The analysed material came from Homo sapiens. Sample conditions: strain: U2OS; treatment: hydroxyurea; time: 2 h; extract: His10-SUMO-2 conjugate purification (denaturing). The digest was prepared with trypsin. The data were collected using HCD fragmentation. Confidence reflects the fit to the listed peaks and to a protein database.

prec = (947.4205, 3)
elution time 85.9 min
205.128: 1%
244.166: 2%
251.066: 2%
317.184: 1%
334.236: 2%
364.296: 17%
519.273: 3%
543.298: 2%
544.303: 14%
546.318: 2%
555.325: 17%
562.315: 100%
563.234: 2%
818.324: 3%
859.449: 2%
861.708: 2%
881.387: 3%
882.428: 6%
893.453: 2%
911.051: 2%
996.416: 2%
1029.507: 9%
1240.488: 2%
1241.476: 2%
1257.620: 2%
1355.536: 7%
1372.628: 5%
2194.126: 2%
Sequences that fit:
  [+43.0058]-RILEPDDFLDDLDDEDYEEDTPK | 90%
Modified residues: carbamylation on the N-terminus; Chemical formula: C121H178N28O51; Mass error: +7.1 ppm; Explained intensity: 28%; Cleavages seen: 11 of 22; From protein: Zinc finger protein ubi-d4 (DPF2, Q92785); Organism: Homo sapiens; Observed mass: 2839.240 Da; Order not fixed by the main ion series: R1-E4, P5-D7, L9-D10, Y17-T21, P22-K23
Marked peaks: {"205.128": "b3-NH3++", "244.166": "y2", "555.325": "b4", "563.234": "y9++", "881.387": "y7", "882.428": "b7", "996.416": "y8", "1029.507": "b8", "1240.488": "y10", "1257.620": "b10", "1355.536": "y11", "1372.628": "b11"}